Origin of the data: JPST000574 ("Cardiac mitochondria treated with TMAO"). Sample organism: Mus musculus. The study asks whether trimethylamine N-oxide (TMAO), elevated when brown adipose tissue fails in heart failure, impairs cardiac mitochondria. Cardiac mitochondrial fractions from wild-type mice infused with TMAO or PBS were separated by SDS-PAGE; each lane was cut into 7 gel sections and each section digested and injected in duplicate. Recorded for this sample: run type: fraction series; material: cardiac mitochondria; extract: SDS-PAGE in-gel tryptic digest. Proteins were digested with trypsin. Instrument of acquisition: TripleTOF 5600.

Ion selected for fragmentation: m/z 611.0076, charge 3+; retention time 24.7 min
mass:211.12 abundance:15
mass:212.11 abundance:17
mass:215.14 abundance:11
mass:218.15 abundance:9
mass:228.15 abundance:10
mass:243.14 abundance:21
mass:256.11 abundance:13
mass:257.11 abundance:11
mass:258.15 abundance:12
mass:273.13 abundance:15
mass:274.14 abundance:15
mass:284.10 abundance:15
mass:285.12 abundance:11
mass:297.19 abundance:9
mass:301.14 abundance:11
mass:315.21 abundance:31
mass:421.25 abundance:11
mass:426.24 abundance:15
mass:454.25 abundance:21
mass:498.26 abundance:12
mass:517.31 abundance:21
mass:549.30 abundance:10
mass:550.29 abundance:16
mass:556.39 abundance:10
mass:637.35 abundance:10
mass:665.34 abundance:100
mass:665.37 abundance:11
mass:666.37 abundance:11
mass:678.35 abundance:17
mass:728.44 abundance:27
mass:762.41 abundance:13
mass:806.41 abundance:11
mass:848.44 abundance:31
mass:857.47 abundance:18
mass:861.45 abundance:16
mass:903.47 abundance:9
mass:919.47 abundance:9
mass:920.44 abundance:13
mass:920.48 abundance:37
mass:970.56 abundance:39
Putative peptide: ARPEPNPVIEGDLKPAK
Conf.: 99%
Modified residues: none
Chemical formula: C81H135N23O25
Calculated monoisotopic mass: 1829.9999 Da
Error: +0.6 ppm
Cleavages seen: 8 of 16
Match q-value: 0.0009
From protein: NADH dehydrogenase [ubiquinone] 1 alpha subcomplex subunit 8 (Ndufa8, Q9DCJ5)
Protein positions: 146-162
Observed mass: 1830.001 Da
Order not fixed by the main ion series: A1-E4, P5-N6, P7-V8, G11-D12, L13-K14, A16-K17
Annotation:
m/z 218.15: y2
m/z 315.21: y3
m/z 556.39: y5
m/z 728.44: y7
m/z 857.47: y8
m/z 970.56: y9
m/z 454.25: b4
m/z 665.34: b6
m/z 861.45: b8
m/z 211.12: b2-NH3
m/z 637.35: a6